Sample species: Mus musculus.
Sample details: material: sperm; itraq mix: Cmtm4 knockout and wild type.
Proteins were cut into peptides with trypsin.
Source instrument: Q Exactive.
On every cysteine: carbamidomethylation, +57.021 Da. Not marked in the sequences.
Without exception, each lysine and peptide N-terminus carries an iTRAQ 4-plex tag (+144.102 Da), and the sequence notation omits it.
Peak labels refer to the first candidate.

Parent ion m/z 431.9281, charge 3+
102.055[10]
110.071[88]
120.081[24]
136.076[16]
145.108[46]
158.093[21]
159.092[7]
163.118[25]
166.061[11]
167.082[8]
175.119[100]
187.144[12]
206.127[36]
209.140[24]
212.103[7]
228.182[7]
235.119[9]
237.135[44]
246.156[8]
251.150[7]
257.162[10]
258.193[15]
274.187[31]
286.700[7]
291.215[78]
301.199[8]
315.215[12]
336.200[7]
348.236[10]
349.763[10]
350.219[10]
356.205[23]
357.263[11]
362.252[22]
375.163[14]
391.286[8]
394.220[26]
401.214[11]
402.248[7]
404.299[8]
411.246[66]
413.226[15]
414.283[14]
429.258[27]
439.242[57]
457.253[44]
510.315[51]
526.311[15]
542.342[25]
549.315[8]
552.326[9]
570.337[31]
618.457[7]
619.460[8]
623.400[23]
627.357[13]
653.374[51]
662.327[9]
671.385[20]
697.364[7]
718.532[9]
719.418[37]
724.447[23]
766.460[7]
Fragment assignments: imm(H) 110.071, cleaved tag 145.108, y_1-NH3 158.093, y_1 175.119, y_3²⁺ 206.127, VH-CO internal 209.140, VH internal 237.135, y_2-NH3 257.162, y_2 274.187, LVH internal 350.219, b_2 356.205, y_3-NH3 394.220, y_3 411.246, a_3 429.258, b_3-H2O 439.242, b_3 457.253, y_4 510.315, a_4 542.342, b_4-H2O 552.326, b_4 570.337, y_5 623.400, b_5-H2O 653.374, b_5 671.385, y_6 724.447, b_6-H2O 766.460
Leading candidate: PNTLTLVHVR
Match confidence: very high, 99%
Lower-ranked matches: none in contention
PTMs: only the fixed ones
Chemical formula: C55[13C]3H100N17[15N]O15
Calculated monoisotopic mass: 1292.7687 Da
Mass error: -4.8 ppm
Share of listed intensity explained: 63%
Bond coverage: 8 of 9
Source protein: Nuclear pore complex protein Nup155 (Nup155, Q99P88)